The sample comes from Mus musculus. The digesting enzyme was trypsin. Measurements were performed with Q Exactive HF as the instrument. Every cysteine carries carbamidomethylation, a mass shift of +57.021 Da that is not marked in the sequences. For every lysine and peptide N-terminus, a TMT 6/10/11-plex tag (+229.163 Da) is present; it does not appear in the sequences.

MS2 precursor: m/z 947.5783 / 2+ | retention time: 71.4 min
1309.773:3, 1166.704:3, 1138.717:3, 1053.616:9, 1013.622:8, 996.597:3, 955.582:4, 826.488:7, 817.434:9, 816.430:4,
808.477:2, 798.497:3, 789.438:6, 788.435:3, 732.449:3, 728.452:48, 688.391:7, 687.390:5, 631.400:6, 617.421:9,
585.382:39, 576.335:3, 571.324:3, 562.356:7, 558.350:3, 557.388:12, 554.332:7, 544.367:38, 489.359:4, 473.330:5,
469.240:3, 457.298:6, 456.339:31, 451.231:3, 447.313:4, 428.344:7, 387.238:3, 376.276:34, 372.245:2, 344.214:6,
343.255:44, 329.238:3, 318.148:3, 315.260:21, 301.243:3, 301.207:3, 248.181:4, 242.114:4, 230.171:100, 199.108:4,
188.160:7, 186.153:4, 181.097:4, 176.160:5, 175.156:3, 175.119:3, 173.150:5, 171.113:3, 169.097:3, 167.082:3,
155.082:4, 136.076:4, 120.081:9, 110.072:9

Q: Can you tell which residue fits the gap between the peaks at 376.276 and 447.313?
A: Observed 71.037, residue mass 71.037, matched to alanine (A).

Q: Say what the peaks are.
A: 155.082 (internal PG), 169.097 (internal PA), 171.113 (internal LG), 230.171 (tag ion), 242.114 (internal PGS), 315.260 (a1), 343.255 (b1), 376.276 (y1), 428.344 (a2), 447.313 (y2), 456.339 (b2), 469.240 (internal PGSLGG), 544.367 (y3), 557.388 (a3), 585.382 (b3), 631.400 (y4), 728.452 (y5), 798.497 (a6), 808.477 (b6-18), 826.488 (b6), 955.582 (y8), 996.597 (b8), 1053.616 (b9), 1166.704 (b10), 1309.773 (y12)

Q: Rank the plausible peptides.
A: LLEPGSLGGIPSPAK
Match probability: 99%
Also possible: none